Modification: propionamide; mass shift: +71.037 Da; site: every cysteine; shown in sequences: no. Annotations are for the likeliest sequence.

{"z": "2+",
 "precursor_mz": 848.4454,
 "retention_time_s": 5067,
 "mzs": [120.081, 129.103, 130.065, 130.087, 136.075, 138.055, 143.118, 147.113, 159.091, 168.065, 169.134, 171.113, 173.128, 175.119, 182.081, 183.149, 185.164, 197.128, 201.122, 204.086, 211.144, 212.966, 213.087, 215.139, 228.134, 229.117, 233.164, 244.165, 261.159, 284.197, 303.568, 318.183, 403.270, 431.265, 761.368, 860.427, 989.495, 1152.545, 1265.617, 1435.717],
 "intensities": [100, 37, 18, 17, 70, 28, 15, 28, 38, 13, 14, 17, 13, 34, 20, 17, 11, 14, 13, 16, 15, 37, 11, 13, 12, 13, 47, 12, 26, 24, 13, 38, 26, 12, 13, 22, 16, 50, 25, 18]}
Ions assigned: 147.113 is y1 +K | 761.368 is y6 | 860.427 is y7 +V | 989.495 is y8 +E | 1152.545 is y9 +Y | 1265.617 is y10 +L | 1435.717 is y12 +GL | 261.159 is b2 +FL | 318.183 is b3 +G | 431.265 is b4 +L | 129.103 is y1-H2O | 130.087 is y1-NH3 | 233.164 is a2 | 403.270 is a4 | 143.118 is internal LG-CO | 171.113 is internal LG | 201.122 is internal EV-CO | 228.134 is internal NI | 229.117 is internal EV | 284.197 is internal LGL | 120.081 is Imm-F | 136.075 is Imm-Y
Hits:
1. FLGLLYEVEENIEK | 99%
Mods: none; Monoisotopic mass: 1694.8767 Da; Precursor error: -0.3 ppm; Organism: Bos taurus; Observed mass: 1694.876 Da; Residues whose order the peaks leave open: F1-L2, E9-E13

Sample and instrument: The analysed material came from Bos taurus. Conditions of this sample: strain: German Holstein; material: kidney cortex and medulla; medium: total mixed ration, 15% crude protein. Digestion of the proteins employed trypsin. Acquisition instrument: Q Exactive HF.